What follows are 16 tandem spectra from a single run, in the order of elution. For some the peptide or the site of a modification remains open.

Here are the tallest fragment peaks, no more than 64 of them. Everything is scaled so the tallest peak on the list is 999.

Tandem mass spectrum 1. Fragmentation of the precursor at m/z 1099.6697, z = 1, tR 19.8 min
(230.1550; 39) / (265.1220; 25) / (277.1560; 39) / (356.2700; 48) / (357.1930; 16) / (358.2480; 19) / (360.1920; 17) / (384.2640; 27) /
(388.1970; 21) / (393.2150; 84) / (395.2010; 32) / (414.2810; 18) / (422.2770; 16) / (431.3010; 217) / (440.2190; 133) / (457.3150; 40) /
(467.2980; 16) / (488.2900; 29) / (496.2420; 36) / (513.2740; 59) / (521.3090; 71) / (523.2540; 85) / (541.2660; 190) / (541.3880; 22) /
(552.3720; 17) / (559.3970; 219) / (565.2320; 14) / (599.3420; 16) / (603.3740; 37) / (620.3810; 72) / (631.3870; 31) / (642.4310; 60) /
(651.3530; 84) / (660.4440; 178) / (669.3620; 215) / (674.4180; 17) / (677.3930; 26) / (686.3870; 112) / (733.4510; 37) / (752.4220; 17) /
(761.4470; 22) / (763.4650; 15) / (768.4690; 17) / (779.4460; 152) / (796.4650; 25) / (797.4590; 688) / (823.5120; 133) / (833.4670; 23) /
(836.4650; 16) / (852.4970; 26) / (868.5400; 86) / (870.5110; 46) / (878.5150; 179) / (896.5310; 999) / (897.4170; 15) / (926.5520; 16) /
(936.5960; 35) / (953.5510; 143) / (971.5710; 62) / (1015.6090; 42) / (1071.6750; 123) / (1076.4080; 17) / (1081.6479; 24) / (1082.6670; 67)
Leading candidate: YLYTKKVGK (high)
What each peak is: 230.1550 internal-TK; 265.1220 internal-YT; 277.1560 b(2); 356.2700 internal-KKV; 358.2480 internal-TKK; 393.2150 internal-YTK; 431.3010 y(4); 440.2190 b(3); 457.3150 internal-TKKV; 513.2740 a(4); 521.3090 internal-YTKK; 523.2540 b(4)-H2O; 541.2660 b(4); 559.3970 y(5); 642.4310 y(6)-H2O; 651.3530 b(5)-H2O; 660.4440 y(6); 669.3620 b(5); 779.4460 b(6)-H2O; 797.4590 b(6); 823.5120 y(7); 868.5400 a(7); 878.5150 b(7)-H2O; 896.5310 b(7); 936.5960 y(8); 953.5510 b(8); 1081.6479 p-H2O

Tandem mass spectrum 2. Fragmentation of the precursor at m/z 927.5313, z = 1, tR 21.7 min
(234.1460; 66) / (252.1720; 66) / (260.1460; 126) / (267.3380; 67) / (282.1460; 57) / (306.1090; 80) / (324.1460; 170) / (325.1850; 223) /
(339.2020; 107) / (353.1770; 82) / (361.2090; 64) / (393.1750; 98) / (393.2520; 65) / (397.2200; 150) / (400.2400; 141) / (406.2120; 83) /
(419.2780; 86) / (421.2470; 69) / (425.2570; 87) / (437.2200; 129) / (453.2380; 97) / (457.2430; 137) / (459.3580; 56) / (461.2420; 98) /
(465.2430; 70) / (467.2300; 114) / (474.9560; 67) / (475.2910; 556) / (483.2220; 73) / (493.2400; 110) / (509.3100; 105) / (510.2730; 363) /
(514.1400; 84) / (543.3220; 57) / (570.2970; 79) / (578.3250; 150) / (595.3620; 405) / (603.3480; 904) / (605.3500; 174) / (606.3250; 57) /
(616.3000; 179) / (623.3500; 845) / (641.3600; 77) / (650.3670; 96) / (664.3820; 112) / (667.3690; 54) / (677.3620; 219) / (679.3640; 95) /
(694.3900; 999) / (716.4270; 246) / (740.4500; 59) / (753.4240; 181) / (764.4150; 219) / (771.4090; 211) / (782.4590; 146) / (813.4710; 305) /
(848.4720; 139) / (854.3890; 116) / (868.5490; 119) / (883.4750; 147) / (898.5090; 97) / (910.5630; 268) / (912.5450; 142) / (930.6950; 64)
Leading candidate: NPIQGLASK (high)
What each peak is: 234.1460 y(2); 325.1850 b(3); 339.2020 internal-PIQ; 425.2570 a(4); 453.2380 b(4); 475.2910 y(5); 493.2400 b(5)-NH3; 509.3100 internal-PIQGL; 510.2730 b(5); 595.3620 a(6); 603.3480 y(6); 605.3500 b(6)-H2O; 606.3250 b(6)-NH3; 623.3500 b(6); 677.3620 b(7)-NH3; 694.3900 b(7); 716.4270 y(7); 764.4150 b(8)-NH3; 813.4710 y(8)

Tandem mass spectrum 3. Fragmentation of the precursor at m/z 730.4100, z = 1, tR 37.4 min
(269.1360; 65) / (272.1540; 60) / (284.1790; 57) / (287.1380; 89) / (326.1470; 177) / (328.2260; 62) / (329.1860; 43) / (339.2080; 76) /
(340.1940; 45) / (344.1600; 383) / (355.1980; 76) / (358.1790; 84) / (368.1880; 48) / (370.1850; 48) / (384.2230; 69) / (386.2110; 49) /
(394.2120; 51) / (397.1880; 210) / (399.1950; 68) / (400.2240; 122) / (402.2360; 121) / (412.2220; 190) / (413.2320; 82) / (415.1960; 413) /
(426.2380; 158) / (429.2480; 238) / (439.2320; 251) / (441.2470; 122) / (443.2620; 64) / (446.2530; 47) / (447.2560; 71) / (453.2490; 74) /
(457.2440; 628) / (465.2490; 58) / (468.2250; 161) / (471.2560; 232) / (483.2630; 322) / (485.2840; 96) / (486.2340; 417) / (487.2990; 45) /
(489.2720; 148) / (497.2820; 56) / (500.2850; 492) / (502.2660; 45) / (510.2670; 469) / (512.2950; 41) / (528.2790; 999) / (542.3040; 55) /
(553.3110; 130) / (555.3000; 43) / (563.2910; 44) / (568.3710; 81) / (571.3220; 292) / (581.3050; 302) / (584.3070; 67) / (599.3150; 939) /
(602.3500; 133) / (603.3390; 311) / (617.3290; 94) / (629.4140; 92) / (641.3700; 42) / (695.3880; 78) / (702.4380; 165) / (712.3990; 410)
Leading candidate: GALSGAAAL (high)
What each peak is: 287.1380 internal-SGAA; 329.1860 b(4); 368.1880 b(5)-H2O; 386.2110 b(5); 402.2360 y(5); 429.2480 a(6); 439.2320 b(6)-H2O; 457.2440 b(6); 471.2560 y(6)-H2O; 489.2720 y(6); 500.2850 a(7); 510.2670 b(7)-H2O; 528.2790 b(7); 571.3220 a(8); 581.3050 b(8)-H2O; 599.3150 b(8); 602.3500 y(7); 712.3990 p-H2O

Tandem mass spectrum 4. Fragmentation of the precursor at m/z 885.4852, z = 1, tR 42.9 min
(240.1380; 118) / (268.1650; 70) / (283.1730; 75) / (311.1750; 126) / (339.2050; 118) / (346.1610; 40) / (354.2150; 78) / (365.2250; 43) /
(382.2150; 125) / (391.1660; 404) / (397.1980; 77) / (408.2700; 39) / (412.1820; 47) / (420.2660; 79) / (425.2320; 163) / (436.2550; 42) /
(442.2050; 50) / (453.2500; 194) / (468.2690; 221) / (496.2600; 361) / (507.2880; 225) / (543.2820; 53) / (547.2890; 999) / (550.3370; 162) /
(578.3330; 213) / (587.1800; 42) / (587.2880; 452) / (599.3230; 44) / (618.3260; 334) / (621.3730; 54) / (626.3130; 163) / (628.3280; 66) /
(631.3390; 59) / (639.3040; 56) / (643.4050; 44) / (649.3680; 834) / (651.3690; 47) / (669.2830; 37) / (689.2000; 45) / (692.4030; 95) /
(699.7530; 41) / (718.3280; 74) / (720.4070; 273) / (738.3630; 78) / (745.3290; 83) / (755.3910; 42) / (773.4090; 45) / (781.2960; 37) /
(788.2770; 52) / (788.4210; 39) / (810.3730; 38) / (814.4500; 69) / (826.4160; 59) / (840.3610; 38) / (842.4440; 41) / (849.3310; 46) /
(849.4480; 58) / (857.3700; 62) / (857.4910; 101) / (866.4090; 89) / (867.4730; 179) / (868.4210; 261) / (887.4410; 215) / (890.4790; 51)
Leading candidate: PALGPAAAAF (high)
What each peak is: 240.1380 internal-PAA; 268.1650 internal-LGP; 311.1750 internal-PAAA; 339.2050 b(4); 382.2150 internal-PAAAA; 436.2550 b(5); 507.2880 b(6); 547.2890 y(6); 550.3370 a(7); 578.3330 b(7); 621.3730 a(8); 649.3680 b(8); 692.4030 a(9); 720.4070 b(9); 788.4210 y(9); 867.4730 p-H2O

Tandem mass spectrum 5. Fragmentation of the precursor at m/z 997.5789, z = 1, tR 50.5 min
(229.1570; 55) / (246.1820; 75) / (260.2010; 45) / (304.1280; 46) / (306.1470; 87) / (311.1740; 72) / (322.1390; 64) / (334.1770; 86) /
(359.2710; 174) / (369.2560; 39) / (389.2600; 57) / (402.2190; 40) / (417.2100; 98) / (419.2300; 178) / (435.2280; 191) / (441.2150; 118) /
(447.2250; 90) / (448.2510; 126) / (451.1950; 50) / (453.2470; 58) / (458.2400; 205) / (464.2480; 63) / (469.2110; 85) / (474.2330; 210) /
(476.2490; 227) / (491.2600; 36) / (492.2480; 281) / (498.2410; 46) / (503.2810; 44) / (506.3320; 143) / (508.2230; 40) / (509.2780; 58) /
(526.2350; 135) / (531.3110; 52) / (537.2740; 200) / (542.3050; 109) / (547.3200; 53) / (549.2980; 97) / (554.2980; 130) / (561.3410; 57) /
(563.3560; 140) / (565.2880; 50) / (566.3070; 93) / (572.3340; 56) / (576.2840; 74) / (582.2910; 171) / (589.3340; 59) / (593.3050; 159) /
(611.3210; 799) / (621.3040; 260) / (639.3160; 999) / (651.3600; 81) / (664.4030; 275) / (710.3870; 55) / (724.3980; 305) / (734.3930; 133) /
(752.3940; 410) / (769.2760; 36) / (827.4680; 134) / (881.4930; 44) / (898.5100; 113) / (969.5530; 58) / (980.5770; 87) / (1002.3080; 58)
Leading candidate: GIYTGFIKV (high)
What each peak is: 246.1820 y(2); 304.1280 internal-YTG-H2O; 306.1470 internal-TGF; 322.1390 internal-YTG; 334.1770 b(3); 359.2710 y(3); 389.2600 internal-FIK; 417.2100 b(4)-H2O; 419.2300 internal-TGFI; 435.2280 b(4); 464.2480 a(5); 469.2110 internal-YTGF; 474.2330 b(5)-H2O; 492.2480 b(5); 506.3320 y(4); 563.3560 y(5); 611.3210 a(6); 621.3040 b(6)-H2O; 639.3160 b(6); 664.4030 y(6); 724.3980 a(7); 734.3930 b(7)-H2O; 752.3940 b(7); 827.4680 y(7)

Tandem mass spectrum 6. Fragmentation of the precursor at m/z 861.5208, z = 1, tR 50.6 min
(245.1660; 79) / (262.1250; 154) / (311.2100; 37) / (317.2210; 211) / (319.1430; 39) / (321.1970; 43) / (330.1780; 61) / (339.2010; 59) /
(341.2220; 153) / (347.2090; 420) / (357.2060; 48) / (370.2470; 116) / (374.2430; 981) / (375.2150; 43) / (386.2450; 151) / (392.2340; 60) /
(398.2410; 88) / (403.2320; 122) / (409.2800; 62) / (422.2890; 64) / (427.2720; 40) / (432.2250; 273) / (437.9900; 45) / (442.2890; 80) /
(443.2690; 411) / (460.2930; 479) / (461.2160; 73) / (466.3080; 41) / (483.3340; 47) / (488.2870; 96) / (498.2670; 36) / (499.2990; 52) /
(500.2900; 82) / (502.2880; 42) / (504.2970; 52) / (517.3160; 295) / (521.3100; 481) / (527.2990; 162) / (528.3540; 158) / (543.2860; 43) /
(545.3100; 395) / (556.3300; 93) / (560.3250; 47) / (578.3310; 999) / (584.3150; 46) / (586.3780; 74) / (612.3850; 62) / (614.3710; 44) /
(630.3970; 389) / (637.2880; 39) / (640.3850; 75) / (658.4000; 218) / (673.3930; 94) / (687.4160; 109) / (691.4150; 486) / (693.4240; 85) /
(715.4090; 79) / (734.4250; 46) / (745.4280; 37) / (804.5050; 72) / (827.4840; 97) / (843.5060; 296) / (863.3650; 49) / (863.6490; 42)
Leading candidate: GLLGFGLGK (high)
What each peak is: 317.2210 y(3); 341.2220 b(4); 357.2060 y(4)-NH3; 374.2430 y(4); 460.2930 a(5); 488.2870 b(5); 504.2970 y(5)-NH3; 517.3160 a(6); 521.3100 y(5); 527.2990 b(6)-H2O; 545.3100 b(6); 578.3310 y(6); 630.3970 a(7); 640.3850 b(7)-H2O; 658.4000 b(7); 687.4160 a(8); 691.4150 y(7); 715.4090 b(8); 804.5050 y(8); 843.5060 p-H2O

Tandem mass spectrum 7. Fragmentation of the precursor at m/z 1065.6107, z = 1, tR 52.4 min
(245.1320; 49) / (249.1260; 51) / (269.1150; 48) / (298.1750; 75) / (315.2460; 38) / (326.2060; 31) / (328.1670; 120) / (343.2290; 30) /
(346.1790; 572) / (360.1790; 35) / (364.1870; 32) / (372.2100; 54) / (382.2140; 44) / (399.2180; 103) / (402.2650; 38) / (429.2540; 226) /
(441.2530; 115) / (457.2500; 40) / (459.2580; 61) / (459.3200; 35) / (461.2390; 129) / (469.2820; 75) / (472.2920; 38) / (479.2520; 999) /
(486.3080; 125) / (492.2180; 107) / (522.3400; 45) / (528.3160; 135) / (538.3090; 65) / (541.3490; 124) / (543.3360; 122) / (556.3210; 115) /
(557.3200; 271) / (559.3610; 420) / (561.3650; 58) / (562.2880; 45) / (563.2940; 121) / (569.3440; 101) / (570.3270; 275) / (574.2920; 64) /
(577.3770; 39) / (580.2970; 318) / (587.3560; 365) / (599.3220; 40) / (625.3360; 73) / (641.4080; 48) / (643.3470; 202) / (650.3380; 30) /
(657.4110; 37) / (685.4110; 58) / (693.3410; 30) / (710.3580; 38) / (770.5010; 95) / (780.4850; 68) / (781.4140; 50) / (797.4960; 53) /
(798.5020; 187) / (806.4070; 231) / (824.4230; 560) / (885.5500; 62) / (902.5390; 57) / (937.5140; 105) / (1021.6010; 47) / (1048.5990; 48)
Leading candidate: KLPFTPLSY (high)
What each peak is: 245.1320 internal-PF; 249.1260 internal-FT; 269.1150 y(2); 298.1750 internal-PLS; 328.1670 internal-PFT-H2O; 346.1790 internal-PFT; 364.1870 y(3)-H2O; 459.2580 internal-LPFT; 461.2390 y(4)-H2O; 469.2820 b(4)-NH3; 479.2520 y(4); 486.3080 b(4); 556.3210 internal-PFTPL; 559.3610 a(5); 562.2880 y(5)-H2O; 569.3440 b(5)-H2O; 570.3270 b(5)-NH3; 580.2970 y(5); 587.3560 b(5); 643.3470 internal-PFTPLS; 797.4960 b(7); 806.4070 y(7)-H2O; 824.4230 y(7); 937.5140 y(8)

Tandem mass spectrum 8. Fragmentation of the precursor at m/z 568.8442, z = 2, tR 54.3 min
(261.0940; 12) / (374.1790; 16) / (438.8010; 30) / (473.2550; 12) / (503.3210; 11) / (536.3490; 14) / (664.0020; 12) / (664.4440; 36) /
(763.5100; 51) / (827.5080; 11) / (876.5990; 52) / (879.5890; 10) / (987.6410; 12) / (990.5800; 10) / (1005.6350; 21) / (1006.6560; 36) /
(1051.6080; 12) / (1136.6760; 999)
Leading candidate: MELVKIIYK (high)
What each peak is: 261.0940 b(2); 374.1790 b(3); 438.8010 y(7)++; 473.2550 b(4); 503.3210 y(8)++; 536.3490 y(4); 664.4440 y(5); 763.5100 y(6); 827.5080 b(7); 876.5990 y(7); 987.6410 y(8)-H2O; 990.5800 b(8); 1005.6350 y(8); 1136.6760 p

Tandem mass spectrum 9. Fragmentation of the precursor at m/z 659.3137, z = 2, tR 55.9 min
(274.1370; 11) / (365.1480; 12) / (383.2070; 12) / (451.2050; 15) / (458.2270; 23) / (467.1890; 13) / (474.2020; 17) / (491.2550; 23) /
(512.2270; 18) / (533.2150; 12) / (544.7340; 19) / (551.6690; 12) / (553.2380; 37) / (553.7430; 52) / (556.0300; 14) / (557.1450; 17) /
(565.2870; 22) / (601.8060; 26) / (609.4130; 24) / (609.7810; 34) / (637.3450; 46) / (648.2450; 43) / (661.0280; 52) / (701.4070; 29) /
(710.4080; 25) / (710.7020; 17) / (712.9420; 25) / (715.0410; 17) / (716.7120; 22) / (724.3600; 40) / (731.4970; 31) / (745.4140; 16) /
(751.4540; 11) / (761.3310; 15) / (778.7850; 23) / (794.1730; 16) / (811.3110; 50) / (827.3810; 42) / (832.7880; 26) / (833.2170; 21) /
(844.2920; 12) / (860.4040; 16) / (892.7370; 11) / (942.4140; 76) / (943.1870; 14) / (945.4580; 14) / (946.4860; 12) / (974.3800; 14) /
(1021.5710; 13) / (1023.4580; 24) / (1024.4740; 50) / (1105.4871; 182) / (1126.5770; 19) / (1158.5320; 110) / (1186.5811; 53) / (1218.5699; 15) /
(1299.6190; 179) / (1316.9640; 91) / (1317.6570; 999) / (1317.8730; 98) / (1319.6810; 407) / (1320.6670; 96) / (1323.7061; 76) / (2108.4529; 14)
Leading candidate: VLYDMTHYYL (fairly high)
What each peak is: 458.2270 y(3); 491.2550 b(4); 512.2270 b(8)++; 553.2380 y(8)++; 609.7810 y(9)++; 827.3810 y(6); 860.4040 b(7); 942.4140 y(7); 1023.4580 b(8); 1105.4871 y(8); 1218.5699 y(9)

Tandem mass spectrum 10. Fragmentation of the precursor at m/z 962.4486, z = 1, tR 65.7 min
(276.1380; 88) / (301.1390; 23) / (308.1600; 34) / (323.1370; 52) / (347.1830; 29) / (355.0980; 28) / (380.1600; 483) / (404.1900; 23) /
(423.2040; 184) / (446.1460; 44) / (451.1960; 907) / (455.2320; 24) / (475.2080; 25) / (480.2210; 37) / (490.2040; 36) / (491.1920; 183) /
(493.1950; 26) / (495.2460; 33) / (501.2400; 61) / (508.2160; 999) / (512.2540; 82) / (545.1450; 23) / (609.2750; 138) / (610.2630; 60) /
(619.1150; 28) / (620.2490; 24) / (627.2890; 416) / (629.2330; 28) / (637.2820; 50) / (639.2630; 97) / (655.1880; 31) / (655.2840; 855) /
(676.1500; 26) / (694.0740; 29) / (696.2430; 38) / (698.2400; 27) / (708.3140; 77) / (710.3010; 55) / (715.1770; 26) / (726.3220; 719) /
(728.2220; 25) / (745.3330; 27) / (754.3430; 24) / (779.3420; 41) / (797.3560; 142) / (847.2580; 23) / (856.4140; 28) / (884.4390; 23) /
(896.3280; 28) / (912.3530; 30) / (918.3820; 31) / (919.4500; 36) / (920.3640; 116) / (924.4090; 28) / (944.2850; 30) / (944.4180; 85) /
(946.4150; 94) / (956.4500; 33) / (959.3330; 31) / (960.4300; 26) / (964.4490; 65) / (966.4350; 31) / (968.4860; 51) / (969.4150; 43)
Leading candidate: (pyro)-QPNGAGFAAF (high)
What each peak is: 276.1380 internal-AGF; 308.1600 y(3); 323.1370 b(3); 380.1600 b(4); 423.2040 a(5); 451.1960 b(5); 455.2320 y(4); 480.2210 a(6); 490.2040 b(6)-H2O; 491.1920 b(6)-NH3; 508.2160 b(6); 512.2540 y(5); 627.2890 a(7); 637.2820 b(7)-H2O; 655.2840 b(7); 708.3140 b(8)-H2O; 726.3220 b(8); 754.3430 y(8); 779.3420 b(9)-H2O; 797.3560 b(9); 944.4180 p-H2O

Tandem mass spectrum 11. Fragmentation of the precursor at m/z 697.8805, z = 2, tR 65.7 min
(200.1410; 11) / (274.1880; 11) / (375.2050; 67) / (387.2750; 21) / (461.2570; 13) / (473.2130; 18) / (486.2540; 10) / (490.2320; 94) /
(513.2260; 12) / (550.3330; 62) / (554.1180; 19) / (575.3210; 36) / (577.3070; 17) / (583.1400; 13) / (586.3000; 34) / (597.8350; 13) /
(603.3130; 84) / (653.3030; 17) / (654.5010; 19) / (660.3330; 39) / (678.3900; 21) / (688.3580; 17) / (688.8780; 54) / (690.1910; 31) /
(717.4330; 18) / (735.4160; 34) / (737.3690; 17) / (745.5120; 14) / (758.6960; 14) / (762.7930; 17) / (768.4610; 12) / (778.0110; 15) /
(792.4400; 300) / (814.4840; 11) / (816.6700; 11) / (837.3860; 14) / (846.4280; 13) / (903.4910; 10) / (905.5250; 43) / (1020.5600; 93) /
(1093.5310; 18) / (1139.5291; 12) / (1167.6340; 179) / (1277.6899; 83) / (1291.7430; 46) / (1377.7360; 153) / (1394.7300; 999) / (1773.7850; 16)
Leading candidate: NLFDLGGQYLRV (high)
What each peak is: 200.1410 a(2); 274.1880 y(2); 375.2050 b(3); 387.2750 y(3); 473.2130 b(4)-NH3; 490.2320 b(4); 550.3330 y(4); 575.3210 y(10)-H2O++; 586.3000 b(5)-NH3; 603.3130 b(5); 660.3330 b(6); 678.3900 y(5); 688.8780 p-H2O++; 735.4160 y(6); 792.4400 y(7); 905.5250 y(8); 1020.5600 y(9); 1167.6340 y(10); 1277.6899 b(11)

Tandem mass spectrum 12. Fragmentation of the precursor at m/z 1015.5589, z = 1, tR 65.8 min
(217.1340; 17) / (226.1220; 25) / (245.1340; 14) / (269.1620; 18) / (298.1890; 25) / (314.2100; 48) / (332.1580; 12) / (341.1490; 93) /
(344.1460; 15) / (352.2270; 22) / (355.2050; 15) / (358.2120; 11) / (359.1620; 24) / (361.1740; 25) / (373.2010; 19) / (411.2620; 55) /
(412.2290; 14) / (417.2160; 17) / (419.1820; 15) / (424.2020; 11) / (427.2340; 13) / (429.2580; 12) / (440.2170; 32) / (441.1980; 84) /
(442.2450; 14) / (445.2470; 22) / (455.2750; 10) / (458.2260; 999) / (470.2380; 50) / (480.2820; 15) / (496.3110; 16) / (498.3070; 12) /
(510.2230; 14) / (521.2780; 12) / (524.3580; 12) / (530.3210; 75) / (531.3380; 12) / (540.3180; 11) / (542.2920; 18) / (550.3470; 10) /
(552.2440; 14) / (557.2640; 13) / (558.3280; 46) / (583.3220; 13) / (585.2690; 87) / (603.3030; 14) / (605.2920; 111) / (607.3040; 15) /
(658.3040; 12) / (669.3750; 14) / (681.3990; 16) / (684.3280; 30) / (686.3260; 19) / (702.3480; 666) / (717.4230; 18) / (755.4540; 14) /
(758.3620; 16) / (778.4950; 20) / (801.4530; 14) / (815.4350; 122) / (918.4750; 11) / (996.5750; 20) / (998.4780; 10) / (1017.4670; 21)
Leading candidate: SLLPFPQDV (high)
What each peak is: 217.1340 internal-PF-CO; 226.1220 internal-PQ; 245.1340 internal-PF; 314.2100 b(3); 341.1490 internal-PQD; 358.2120 internal-LPF; 361.1740 y(3); 411.2620 b(4); 440.2170 y(4)-H2O; 441.1980 y(4)-NH3; 458.2260 y(4); 470.2380 internal-PFPQ; 540.3180 b(5)-H2O; 558.3280 b(5); 585.2690 internal-PFPQD; 605.2920 y(5); 684.3280 y(6)-H2O; 702.3480 y(6); 815.4350 y(7)

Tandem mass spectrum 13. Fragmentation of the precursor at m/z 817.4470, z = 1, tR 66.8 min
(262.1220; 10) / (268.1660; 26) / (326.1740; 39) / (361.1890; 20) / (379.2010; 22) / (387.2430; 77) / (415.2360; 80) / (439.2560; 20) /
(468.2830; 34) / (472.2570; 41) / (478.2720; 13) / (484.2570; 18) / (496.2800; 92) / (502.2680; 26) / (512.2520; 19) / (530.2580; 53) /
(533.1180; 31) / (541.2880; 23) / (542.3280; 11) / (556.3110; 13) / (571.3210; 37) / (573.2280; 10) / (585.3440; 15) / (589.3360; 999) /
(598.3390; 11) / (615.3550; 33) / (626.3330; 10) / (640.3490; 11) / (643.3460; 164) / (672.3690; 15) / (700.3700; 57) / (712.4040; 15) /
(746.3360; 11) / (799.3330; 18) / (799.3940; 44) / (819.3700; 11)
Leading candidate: DIPLGFGV (high)
What each peak is: 262.1220 internal-GFG; 268.1660 internal-PLG; 326.1740 b(3); 361.1890 y(4)-H2O; 379.2010 y(4); 415.2360 internal-PLGF; 439.2560 b(4); 468.2830 a(5); 472.2570 internal-PLGFG; 478.2720 b(5)-H2O; 496.2800 b(5); 589.3360 y(6); 615.3550 a(6); 643.3460 b(6); 672.3690 a(7); 700.3700 b(7)

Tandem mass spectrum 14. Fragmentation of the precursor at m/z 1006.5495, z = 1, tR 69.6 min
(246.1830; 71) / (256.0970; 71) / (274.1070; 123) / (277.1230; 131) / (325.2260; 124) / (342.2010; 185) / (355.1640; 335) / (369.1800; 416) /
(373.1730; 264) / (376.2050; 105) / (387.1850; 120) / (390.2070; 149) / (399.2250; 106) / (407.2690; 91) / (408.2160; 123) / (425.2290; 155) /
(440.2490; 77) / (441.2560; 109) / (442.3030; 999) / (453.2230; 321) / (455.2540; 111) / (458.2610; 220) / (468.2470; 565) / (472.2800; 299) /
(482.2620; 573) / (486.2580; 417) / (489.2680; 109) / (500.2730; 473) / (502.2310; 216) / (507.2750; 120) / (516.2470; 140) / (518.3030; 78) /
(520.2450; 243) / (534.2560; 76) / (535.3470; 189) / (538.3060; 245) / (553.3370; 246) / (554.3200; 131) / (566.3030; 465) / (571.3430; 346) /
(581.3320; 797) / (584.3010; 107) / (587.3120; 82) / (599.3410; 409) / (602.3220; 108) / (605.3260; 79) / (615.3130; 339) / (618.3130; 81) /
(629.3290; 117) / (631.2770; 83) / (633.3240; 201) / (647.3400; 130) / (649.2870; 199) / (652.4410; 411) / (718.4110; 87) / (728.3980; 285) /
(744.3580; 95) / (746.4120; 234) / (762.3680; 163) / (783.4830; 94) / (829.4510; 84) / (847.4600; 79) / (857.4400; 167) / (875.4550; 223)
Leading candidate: LLDGTVFEI (medium) or ASLDLVFEL (very low)
What each peak is, assuming the first: 256.0970 internal-DGT-H2O; 274.1070 internal-DGT; 342.2010 b(3); 373.1730 internal-DGTV; 387.1850 internal-LDGT; 390.2070 y(3)-H2O; 399.2250 b(4); 408.2160 y(3); 472.2800 a(5); 482.2620 b(5)-H2O; 489.2680 y(4)-H2O; 500.2730 b(5); 571.3430 a(6); 581.3320 b(6)-H2O; 599.3410 b(6); 647.3400 y(6)-H2O; 718.4110 a(7); 728.3980 b(7)-H2O; 746.4120 b(7); 762.3680 y(7)-H2O; 847.4600 a(8); 857.4400 b(8)-H2O; 875.4550 b(8)

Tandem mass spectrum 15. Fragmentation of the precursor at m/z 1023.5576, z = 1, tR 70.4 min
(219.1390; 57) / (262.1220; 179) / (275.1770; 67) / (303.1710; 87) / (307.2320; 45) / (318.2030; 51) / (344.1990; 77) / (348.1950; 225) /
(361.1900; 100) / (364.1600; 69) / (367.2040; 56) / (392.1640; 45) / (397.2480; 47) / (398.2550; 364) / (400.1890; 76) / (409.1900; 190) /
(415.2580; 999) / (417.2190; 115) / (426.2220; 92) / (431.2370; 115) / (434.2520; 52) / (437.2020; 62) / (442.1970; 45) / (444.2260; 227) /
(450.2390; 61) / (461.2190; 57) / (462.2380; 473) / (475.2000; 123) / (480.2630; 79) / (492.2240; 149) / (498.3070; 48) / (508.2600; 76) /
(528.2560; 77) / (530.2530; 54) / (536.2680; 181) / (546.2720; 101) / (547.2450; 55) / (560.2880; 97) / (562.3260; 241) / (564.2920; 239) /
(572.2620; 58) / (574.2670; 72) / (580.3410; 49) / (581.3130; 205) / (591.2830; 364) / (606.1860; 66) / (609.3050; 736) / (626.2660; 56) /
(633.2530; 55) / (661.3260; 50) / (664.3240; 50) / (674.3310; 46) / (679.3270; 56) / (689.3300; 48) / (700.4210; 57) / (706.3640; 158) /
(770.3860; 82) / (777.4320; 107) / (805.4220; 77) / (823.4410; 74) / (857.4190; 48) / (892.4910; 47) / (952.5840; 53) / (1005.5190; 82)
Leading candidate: TVFNFPVSI (high)
What each peak is: 219.1390 y(2); 262.1220 internal-FN; 318.2030 y(3); 344.1990 internal-FPV; 348.1950 b(3); 361.1900 internal-VFN; 397.2480 y(4)-H2O; 409.1900 internal-FNF; 415.2580 y(4); 431.2370 internal-FPVS; 444.2260 b(4)-H2O; 462.2380 b(4); 508.2600 internal-VFNF; 562.3260 y(5); 581.3130 a(5); 591.2830 b(5)-H2O; 609.3050 b(5); 689.3300 b(6)-NH3; 706.3640 b(6); 777.4320 a(7); 805.4220 b(7); 823.4410 y(7)

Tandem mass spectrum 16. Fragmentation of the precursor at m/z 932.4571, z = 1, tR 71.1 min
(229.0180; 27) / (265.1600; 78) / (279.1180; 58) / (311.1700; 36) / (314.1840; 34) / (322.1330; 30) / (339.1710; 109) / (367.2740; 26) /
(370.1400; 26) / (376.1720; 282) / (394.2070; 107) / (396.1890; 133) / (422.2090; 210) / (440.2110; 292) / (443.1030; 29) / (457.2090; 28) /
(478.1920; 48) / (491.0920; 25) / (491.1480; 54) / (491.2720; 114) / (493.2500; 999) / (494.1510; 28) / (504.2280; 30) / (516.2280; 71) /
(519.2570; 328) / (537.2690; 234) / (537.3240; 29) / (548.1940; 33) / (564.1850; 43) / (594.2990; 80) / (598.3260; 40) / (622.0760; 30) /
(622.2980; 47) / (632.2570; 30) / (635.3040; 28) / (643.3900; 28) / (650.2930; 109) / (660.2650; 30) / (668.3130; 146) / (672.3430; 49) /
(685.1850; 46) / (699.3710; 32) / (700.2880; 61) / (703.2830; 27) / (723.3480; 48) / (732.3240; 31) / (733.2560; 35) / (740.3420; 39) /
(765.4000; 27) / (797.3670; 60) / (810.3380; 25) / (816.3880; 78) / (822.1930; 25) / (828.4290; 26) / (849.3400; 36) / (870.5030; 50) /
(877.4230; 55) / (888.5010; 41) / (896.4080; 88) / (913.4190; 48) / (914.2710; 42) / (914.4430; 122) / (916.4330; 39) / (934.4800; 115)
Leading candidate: (pyro)-QVAGTPMFV (high)
What each peak is: 265.1600 y(2); 279.1180 internal-MF; 311.1700 a(4); 322.1330 b(4)-NH3; 339.1710 b(4); 376.1720 internal-PMF; 396.1890 y(3); 422.2090 b(5)-H2O; 440.2110 b(5); 493.2500 y(4); 519.2570 b(6)-H2O; 537.2690 b(6); 594.2990 y(5); 650.2930 b(7)-H2O; 668.3130 b(7); 797.3670 b(8)-H2O; 914.4430 p-H2O

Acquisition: The sample analysed here came from Homo sapiens. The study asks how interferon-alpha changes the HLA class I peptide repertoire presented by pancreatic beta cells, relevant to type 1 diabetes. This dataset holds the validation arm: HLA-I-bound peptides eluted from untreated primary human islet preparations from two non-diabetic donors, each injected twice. Sample conditions: material: pancreatic islets; clinical group: non-diabetic donor; treatment: none (untreated); extract: HLA class I-bound peptides (W6/32 immunoprecipitation). These are peptides measured without any protease digest. Instrument for these spectra: timsTOF SCP.